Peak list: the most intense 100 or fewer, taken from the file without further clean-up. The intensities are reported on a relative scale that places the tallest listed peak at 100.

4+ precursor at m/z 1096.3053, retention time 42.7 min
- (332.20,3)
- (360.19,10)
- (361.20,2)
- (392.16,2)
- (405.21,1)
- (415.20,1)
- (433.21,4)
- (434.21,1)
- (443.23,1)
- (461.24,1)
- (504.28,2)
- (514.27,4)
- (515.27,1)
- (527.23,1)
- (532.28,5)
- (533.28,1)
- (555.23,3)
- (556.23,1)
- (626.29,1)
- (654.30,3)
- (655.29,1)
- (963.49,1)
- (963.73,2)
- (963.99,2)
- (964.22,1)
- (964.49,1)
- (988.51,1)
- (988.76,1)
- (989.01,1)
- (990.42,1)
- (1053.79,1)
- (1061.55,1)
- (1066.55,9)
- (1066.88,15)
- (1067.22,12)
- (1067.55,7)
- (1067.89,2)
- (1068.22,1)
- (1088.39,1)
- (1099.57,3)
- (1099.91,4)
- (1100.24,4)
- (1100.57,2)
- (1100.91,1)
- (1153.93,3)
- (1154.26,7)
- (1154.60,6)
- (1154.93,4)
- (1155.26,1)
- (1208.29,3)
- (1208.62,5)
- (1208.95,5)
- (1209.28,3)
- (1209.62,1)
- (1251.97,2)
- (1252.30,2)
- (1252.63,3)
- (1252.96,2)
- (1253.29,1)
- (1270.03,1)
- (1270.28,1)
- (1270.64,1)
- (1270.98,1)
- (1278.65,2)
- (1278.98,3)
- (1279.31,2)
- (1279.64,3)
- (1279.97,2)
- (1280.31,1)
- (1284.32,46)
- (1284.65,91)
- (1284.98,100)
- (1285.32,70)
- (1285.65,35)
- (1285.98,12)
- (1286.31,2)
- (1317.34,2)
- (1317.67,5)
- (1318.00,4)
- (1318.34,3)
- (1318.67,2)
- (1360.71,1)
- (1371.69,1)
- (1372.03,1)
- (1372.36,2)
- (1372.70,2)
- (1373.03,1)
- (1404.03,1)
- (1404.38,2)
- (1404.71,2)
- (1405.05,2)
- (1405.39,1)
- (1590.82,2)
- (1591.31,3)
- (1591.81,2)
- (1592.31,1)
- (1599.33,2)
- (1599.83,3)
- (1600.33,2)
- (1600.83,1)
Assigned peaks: int. PYV 360.19, int. PYV isotope 361.20, int. PMY 392.16, a4 405.21, b4-H2O 415.20, b4 433.21, b4 isotope 434.21, a5 504.28, b5-H2O 514.27, b5-H2O isotope 515.27, b5 532.28, b5 isotope 533.28, int. PMYY 555.23, int. PMYY isotope 556.23, int. PMYYV 654.30, y27³⁺ 1066.55, y27³⁺ isotope 1066.88, y27³⁺ 2nd isotope 1067.22, y27³⁺ 3rd isotope 1067.55, y28³⁺ 1099.57, y28³⁺ isotope 1099.91, y28³⁺ 2nd isotope 1100.24, y28³⁺ 3rd isotope 1100.57, y29³⁺ 1153.93, y29³⁺ isotope 1154.26, y29³⁺ 2nd isotope 1154.60, y29³⁺ 3rd isotope 1154.93, y30³⁺ 1208.29, y30³⁺ isotope 1208.62, y30³⁺ 2nd isotope 1208.95, y30³⁺ 3rd isotope 1209.28, y31³⁺ 1251.97, y31³⁺ isotope 1252.30, y31³⁺ 2nd isotope 1252.63, y31³⁺ 3rd isotope 1252.96, y32³⁺ 1284.32, y32³⁺ isotope 1284.65, y32³⁺ 2nd isotope 1284.98, y32³⁺ 3rd isotope 1285.32, y33³⁺ 1317.34, y33³⁺ isotope 1317.67, y33³⁺ 2nd isotope 1318.00, y33³⁺ 3rd isotope 1318.34, y34³⁺ 1371.69, y34³⁺ isotope 1372.03, y34³⁺ 2nd isotope 1372.36, y34³⁺ 3rd isotope 1372.70, y35³⁺ 1404.03, y35³⁺ isotope 1404.38, y35³⁺ 2nd isotope 1404.71, y35³⁺ 3rd isotope 1405.05, y27-NH3²⁺ 1590.82, y27-NH3²⁺ isotope 1591.31, y27-NH3²⁺ 2nd isotope 1591.81, y27-NH3²⁺ 3rd isotope 1592.31, y27²⁺ 1599.33, y27²⁺ isotope 1599.83, y27²⁺ 2nd isotope 1600.33, y27²⁺ 3rd isotope 1600.83
Peptide candidates:
1. TAPYVPMYYVPNSYPYYGTNLYQRRPAIAINNPYVPR, 90%
Chemical formula: C206H297N51O54S; Mass error: +3.2 ppm; Protein match: Kappa-casein (CSN3, P07498); Location: 42-78; Neutral mass: 4381.192 Da; Order taken from the database: T1-A2, P11-R37

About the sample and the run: The origin of the sample is Homo sapiens. Recorded for this sample: material: breast milk. Protein cleavage by trypsin. Ion dissociation was performed by HCD.